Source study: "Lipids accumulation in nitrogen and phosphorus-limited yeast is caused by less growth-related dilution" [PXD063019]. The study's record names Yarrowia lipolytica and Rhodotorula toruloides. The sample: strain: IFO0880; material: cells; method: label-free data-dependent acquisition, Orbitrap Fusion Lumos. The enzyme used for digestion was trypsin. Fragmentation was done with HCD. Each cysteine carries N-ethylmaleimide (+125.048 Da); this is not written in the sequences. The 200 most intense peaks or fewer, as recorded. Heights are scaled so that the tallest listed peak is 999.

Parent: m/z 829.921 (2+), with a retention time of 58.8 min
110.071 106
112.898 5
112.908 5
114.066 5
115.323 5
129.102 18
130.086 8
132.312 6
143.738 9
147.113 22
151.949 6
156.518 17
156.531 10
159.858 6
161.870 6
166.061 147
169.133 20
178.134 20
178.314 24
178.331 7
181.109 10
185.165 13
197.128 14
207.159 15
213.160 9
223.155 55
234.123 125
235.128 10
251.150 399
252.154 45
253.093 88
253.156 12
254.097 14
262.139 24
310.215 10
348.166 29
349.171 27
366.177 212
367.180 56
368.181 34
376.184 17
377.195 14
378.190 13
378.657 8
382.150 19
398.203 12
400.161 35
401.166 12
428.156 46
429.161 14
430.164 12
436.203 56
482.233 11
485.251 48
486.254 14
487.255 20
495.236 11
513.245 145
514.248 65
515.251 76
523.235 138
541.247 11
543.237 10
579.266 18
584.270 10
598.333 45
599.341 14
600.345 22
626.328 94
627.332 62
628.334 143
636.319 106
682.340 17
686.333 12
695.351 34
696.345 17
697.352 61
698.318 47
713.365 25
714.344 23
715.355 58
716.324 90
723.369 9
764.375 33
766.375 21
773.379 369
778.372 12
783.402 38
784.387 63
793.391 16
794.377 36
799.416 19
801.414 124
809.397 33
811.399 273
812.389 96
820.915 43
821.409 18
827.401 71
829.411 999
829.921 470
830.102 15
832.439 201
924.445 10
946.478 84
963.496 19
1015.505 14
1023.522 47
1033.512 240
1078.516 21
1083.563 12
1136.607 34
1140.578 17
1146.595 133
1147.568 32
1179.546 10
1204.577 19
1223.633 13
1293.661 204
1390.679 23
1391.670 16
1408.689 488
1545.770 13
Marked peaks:
110.07: Imm-H
129.10: y1-H2O
130.09: y1-NH3
147.11: y1
169.13: internal PV-CO
185.17: internal VL-CO
197.13: internal PV
213.16: internal VL
223.16: a2
251.15: b2
252.15: b2 isotope
253.09: internal HD
253.16: b2 2nd isotope
254.10: internal HD isotope
262.14: y2
348.17: b3-H2O
366.18: b3
367.18: b3 isotope
376.18: internal DFL
398.20: internal SNPV
400.16: internal HDF
401.17: internal HDF isotope
436.20: y4
485.25: a4
486.25: a4 isotope
495.24: b4-H2O
513.25: b4
514.25: b4 isotope
523.24: y5
598.33: a5
599.34: a5 isotope
626.33: b5
627.33: b5 isotope
636.32: y6
695.35: b6-H2O
696.35: y13-NH3 2+
713.37: b6
764.38: y14-H2O 2+
773.38: y14 2+
809.40: b7-H2O
820.92: p-H2O 2+
827.40: b7
829.92: p 2+
832.44: y8
946.48: y9
1015.51: y10-H2O
1023.52: b9
1033.51: y10
1136.61: b10
1146.60: y11
1223.63: b11
1293.66: y12
1390.68: y13-H2O
1391.67: y13-H2O isotope
1408.69: y13
ID: IHDFLSNPVLSSSDK (firm)
PTMs: none
Chemical formula: C73H115N19O25
Backbone bonds with an ion: 12 of 14
Observed mass: 1657.827 Da